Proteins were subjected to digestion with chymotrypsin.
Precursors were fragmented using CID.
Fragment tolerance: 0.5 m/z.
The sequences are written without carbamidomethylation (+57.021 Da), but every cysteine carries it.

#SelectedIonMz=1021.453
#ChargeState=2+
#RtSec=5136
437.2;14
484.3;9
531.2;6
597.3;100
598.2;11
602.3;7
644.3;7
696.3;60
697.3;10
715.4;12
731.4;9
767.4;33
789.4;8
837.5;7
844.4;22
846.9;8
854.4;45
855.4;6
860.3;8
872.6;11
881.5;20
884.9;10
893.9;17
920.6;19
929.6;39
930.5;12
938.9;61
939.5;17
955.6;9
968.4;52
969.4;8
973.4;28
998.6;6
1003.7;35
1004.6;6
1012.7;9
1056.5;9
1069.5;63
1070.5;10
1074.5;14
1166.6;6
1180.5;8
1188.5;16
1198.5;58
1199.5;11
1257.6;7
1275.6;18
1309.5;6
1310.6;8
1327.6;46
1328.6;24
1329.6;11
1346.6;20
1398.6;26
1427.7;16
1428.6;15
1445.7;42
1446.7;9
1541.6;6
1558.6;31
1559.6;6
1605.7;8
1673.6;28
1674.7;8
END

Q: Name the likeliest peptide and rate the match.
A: LAALDCAEETNSAVCRDF (99%)

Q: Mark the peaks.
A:
ion	m/z
y3	437.2
b5	484.3
y4	597.3
y4 isotope	598.2
b6	644.3
y5	696.3
b7	715.4
y6	767.4
b8	844.4
y7	854.4
y7 isotope	855.4
b16++	881.5
y15-H2O++	884.9
y15++	893.9
y16-H2O++	920.6
y16++	929.6
b17++	938.9
y8	968.4
y8 isotope	969.4
b9	973.4
prec-H2O++	1012.7
b10-H2O	1056.5
y9	1069.5
y9 isotope	1070.5
b10	1074.5
y10-H2O	1180.5
b11	1188.5
y10	1198.5
y10 isotope	1199.5
b12-H2O	1257.6
b12	1275.6
y11-H2O	1309.5
y11-NH3	1310.6
y11	1327.6
b13	1346.6
y12	1398.6
b14-H2O	1427.7
b14	1445.7
b14 isotope	1446.7
y13-NH3	1541.6
y13	1558.6
y13 isotope	1559.6
b15	1605.7
y14	1673.6
y14 isotope	1674.7

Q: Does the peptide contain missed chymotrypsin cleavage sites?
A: 2 (after L1 and L4).

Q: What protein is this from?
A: Sulfhydryl oxidase 1 (QSOX1, O00391), residues 96 to 113.